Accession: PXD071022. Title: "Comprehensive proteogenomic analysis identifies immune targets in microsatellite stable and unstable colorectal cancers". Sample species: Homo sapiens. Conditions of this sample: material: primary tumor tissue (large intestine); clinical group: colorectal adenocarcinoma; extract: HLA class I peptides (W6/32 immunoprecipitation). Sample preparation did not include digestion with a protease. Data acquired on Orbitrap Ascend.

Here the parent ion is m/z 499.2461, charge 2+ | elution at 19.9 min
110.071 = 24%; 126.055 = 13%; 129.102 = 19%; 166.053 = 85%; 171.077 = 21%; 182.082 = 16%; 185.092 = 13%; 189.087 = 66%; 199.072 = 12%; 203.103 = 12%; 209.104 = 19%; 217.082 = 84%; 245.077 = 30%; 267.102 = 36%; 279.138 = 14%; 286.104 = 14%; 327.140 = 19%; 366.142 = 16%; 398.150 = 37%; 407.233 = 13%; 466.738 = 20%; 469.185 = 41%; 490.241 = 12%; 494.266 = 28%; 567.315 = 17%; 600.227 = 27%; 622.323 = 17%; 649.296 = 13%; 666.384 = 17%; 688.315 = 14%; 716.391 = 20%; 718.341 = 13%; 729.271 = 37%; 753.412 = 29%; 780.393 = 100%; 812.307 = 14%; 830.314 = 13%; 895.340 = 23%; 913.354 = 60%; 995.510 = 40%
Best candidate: DESVKEKY - 0.99
Calculated monoisotopic mass: 996.4764 Da; Error: +1.3 ppm; From protein: Kinesin-like protein KIF13B (KIF13B, Q9NQT8); Measured neutral mass: 996.478 Da; Order not fixed by the main ion series: D1-E2, K5-E6
Fragment matches: 217.082 a2, 245.077 b2, 753.412 y6, 666.384 y5, 567.315 y4, 182.082 y1, 688.315 b6, 490.241 precursor-H2O++
Probably mixed in: MEHAMETM[Oxidation] (2+, m/z 498.19): 166.053 y1, 267.102 y2, 398.150 b3, 469.185 b4, 600.227 b5, 729.271 b6, 830.314 b7